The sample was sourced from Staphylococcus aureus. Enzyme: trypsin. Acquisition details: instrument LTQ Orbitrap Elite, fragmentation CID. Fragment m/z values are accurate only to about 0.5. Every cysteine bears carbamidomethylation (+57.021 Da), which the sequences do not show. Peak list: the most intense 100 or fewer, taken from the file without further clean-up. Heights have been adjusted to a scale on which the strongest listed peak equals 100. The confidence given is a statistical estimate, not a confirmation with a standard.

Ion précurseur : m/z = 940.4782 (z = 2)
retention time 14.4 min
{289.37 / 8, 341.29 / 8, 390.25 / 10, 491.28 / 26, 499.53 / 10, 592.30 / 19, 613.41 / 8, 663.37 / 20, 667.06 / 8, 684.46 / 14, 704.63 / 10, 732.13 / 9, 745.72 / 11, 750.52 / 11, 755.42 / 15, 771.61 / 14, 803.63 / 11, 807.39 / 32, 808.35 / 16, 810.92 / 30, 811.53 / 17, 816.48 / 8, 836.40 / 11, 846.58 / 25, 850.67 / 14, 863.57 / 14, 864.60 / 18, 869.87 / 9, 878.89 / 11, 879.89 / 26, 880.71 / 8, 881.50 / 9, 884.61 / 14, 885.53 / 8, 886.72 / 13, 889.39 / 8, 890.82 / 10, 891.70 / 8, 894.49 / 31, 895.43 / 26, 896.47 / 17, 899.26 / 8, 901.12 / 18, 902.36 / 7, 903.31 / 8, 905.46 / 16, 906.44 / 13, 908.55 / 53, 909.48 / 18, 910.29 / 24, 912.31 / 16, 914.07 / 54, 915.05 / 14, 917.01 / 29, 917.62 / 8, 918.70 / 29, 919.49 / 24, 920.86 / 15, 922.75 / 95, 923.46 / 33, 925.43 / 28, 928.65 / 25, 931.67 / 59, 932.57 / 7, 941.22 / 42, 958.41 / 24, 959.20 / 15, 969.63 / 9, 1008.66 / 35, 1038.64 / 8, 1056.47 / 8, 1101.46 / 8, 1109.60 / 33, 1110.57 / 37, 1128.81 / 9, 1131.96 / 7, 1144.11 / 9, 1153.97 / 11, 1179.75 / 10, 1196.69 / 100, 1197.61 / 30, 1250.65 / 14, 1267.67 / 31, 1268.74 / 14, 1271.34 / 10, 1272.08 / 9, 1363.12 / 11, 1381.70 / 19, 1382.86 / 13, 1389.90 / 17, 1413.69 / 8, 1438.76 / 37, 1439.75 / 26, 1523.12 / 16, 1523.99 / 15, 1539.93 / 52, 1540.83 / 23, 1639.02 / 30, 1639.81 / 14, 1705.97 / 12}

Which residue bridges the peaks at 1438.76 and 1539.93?
A residue mass of 101.05, that of threonine (T), matches the observed gap of 101.17.

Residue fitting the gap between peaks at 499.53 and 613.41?
A gap of 113.88 fits asparagine (N), residue mass 114.04.

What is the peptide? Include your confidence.
* LKVTGNASTNSGSATTTNR - 98%

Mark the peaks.
289.37 y2 | 341.29 b3 | 390.25 y3 | 491.28 y4 | 499.53 b5 | 592.30 y5 | 613.41 b6 | 663.37 y6 | 684.46 b7 | 750.52 y7 | 771.61 b8 | 807.39 y8 | 808.35 y8 iso1 | 894.49 y9 | 931.67 p-H2O(2+) | 969.63 b10-NH3 | 1008.66 y10 | 1056.47 b11-NH3 | 1109.60 y11 | 1196.69 y12 | 1197.61 y12 iso1 | 1250.65 y13-NH3 | 1267.67 y13 | 1268.74 y13 iso1 | 1381.70 y14 | 1382.86 y14 iso1 | 1389.90 b15 | 1438.76 y15 | 1439.75 y15 iso1 | 1539.93 y16 | 1540.83 y16 iso1 | 1639.02 y17 | 1705.97 b18

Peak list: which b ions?
b3, b5, b6, b7, b8, b15 and b18.

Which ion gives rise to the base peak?
The identity of the m/z 1196.69 peak is y12: the last 12 residues (STNSGSATTTNR), charge 1+.

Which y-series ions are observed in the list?
y2, y3, y4, y5, y6, y7, y8, y9, y10, y11, y12, y13, y14, y15, y16 and y17.